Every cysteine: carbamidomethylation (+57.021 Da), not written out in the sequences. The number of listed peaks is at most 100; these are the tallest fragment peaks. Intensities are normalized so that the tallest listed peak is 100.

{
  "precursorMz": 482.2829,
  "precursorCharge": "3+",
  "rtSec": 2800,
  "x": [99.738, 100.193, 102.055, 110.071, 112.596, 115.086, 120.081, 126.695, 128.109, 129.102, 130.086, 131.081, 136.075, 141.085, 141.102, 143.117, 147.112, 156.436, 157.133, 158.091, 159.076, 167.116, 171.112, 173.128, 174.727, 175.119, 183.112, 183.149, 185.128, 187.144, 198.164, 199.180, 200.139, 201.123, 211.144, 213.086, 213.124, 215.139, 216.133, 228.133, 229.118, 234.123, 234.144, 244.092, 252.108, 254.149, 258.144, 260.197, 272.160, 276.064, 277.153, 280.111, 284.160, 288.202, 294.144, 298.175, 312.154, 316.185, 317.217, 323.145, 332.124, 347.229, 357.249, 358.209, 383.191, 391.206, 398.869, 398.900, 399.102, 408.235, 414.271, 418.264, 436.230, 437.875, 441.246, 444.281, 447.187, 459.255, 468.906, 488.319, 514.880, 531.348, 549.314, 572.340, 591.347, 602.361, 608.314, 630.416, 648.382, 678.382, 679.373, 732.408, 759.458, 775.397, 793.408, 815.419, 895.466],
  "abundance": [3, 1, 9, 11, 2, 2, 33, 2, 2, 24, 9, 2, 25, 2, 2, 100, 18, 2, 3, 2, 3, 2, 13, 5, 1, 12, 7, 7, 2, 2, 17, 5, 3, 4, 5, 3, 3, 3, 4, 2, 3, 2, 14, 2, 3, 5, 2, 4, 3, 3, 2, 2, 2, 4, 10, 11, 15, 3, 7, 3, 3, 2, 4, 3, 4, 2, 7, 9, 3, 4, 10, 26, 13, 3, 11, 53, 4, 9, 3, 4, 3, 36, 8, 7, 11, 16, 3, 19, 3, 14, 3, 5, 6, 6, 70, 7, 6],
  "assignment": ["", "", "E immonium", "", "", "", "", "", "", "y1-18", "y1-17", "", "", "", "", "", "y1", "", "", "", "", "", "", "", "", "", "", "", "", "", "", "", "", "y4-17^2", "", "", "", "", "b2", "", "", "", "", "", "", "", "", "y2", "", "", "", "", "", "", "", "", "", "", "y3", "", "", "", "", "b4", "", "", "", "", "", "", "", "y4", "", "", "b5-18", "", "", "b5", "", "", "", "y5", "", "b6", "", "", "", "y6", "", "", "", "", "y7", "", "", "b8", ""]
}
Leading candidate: KSAATLNEVITGIK
Conf.: secure
Modified residues: none | Chemical formula: C63H113N17O21 | Calculated monoisotopic mass: 1443.8297 Da | Matched intensity: 24% | Backbone bonds with an ion: 11 of 13 | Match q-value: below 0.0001 | Organism: Schistosoma mansoni | Precursor neutral mass: 1443.827 Da
Probable co-eluting peptide: GIDSFPLSK, charge 2, m/z 482.26; its peaks: b2 171.112, y2 234.144, y3 347.229, y4 444.281, y5 591.347, y6 678.382, y7 793.408

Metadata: The origin of the sample is Schistosoma mansoni. Protein digestion was performed with trypsin. For these measurements the instrument was Q Exactive HF.